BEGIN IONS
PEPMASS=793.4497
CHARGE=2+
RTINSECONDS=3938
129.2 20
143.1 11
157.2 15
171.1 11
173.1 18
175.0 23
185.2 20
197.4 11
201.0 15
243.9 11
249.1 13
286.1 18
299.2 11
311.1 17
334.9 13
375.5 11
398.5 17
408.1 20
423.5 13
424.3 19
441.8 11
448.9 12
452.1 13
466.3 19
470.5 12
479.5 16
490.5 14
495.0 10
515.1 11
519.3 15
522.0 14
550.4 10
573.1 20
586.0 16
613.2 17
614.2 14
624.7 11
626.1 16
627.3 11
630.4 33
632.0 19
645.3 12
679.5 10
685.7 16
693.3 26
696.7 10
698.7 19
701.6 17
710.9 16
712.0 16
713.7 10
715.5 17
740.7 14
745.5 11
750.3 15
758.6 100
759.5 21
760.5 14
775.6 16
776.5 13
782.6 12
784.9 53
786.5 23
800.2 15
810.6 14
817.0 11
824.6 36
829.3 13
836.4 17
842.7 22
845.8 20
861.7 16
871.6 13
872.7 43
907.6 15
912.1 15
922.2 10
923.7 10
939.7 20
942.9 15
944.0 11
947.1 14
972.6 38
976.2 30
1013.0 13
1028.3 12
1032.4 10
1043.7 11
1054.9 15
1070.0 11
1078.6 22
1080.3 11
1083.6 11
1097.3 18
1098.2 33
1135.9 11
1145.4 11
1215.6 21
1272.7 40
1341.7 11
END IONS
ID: VTIGDGATIGAGSIVVR [firm]
Mods: none; Monoisotopic mass: 1584.8835 Da; Error: +0.8 ppm; Intensity explained: 22%; Bond coverage: 10 of 16; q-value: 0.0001
Interpreted peaks:
- 175.0: y1
- 630.4: y6
- 701.6: y7
- 758.6: y8
- 871.6: y9
- 972.6: y10
- 1043.7: y11
- 1215.6: y13
- 1272.7: y14
- 201.0: b2
- 715.5: b8
- 173.1: a2
- 286.1: a3
- 759.5: y8 M+1

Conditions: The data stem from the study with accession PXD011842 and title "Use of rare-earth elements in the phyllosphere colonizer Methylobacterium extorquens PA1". Material from Methylorubrum extorquens PA1 was analysed. Sample details: strain: PA1; material: bacterial cells; setting: in planta (Arabidopsis thaliana phyllosphere). Enzyme: trypsin. Fragment spectra were generated by HCD and measured on Orbitrap Fusion. Fragment m/z values are accurate only to about 0.5.